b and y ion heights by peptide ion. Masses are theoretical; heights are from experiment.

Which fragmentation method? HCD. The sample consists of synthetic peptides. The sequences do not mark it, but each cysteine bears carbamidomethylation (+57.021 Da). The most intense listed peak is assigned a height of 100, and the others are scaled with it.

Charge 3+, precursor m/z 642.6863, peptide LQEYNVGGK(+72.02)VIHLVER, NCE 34
175.119 85 y1
242.150 57 b2
304.162 38 y2
371.193 29 b3
403.230 13 y3
516.314 38 y4
533.324 15 y8 2+
561.835 12 y9 2+
590.346 45 y10 2+
639.880 18 y11 2+
653.373 70 y5
696.902 17 y12 2+
766.457 58 y6
778.433 15 y13 2+
842.954 13 y14 2+
865.525 42 y7
1065.641 11 y8
1122.663 18 y9
1179.684 100 y10

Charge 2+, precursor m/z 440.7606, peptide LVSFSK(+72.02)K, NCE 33
147.113 11 y1
213.160 22 b2
347.229 31 y2
434.261 42 y3
581.329 14 y4
668.361 100 y5
767.430 15 y6

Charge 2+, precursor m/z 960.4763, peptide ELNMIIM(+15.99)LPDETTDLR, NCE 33
175.119 30 y1
243.134 23 b2
288.203 49 y2
357.177 62 b3
488.217 26 b4
601.301 13 b5
734.368 21 y6
861.421 8 b7
946.448 100 y8
1059.532 31 y9
1206.567 33 y10
1319.651 41 y11
1432.735 8 y12

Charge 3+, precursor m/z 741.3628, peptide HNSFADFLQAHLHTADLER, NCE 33
175.119 52 y1
252.109 81 b2
339.141 10 b3
417.246 54 y3
532.273 11 y4
546.283 16 y9 2+
557.247 7 b5
581.802 10 y10 2+
634.794 8 b11 2+
645.831 9 y11 2+
672.274 15 b6
702.373 12 y12 2+
704.357 46 y6
775.907 28 y13 2+
810.389 6 b14 2+
819.342 17 b7
833.421 18 y14 2+
841.416 100 y7
868.939 29 y15 2+
903.421 11 b16 2+
932.426 17 b8
942.474 17 y16 2+
954.500 65 y8
959.963 8 b17 2+
985.990 49 y17 2+
1043.011 45 y18 2+
1091.559 49 y9
1131.522 33 b10
1162.596 39 y10
1290.655 30 y11
1403.739 11 y12

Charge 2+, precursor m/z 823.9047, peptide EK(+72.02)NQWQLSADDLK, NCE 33
147.113 55 y1
260.197 54 y2
330.166 48 b2
375.224 20 y3
444.209 14 b3
490.251 24 y4
561.288 25 y5
572.267 9 b4
648.320 100 y6
758.347 11 b5
761.404 81 y7
889.463 46 y8
1075.542 79 y9
1203.600 17 y10
1317.643 44 y11

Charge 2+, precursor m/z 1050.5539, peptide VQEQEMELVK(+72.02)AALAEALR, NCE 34
175.119 100 y1
228.134 57 b2
288.203 29 y2
559.320 18 y5
672.404 27 y6
743.441 39 y7
814.478 59 y8
963.498 16 b17 2+
1014.594 85 y9
1113.663 46 y10
1226.747 45 y11
1355.789 43 y12
1486.830 39 y13
1615.872 23 y14
1872.974 18 y16

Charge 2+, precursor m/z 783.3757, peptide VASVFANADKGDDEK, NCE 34
147.113 36 y1
171.113 55 b2
258.145 94 b3
276.155 34 y2
563.231 26 y5
605.273 19 y11 2+
691.326 33 y6
806.353 22 y7
877.390 40 y8
991.433 25 y9
1062.470 72 y10
1209.538 100 y11

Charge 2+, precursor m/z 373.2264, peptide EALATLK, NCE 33
147.113 92 y1
201.087 10 b2
260.197 62 y2
273.186 2 y5 2+
361.245 63 y3
432.282 100 y4
486.256 2 b5
545.366 32 y5
599.340 4 b6
616.403 5 y6

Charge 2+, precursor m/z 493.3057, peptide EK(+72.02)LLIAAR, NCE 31
175.119 41 y1
246.156 9 y2
272.184 3 y5 2+
317.193 47 y3
328.726 1 y6 2+
330.166 23 b2
335.213 1 b5 2+
428.784 1 y7 2+
430.277 76 y4
443.250 11 b3
543.361 79 y5
556.334 1 b4
656.445 100 y6
669.418 1 b5
856.561 2 y7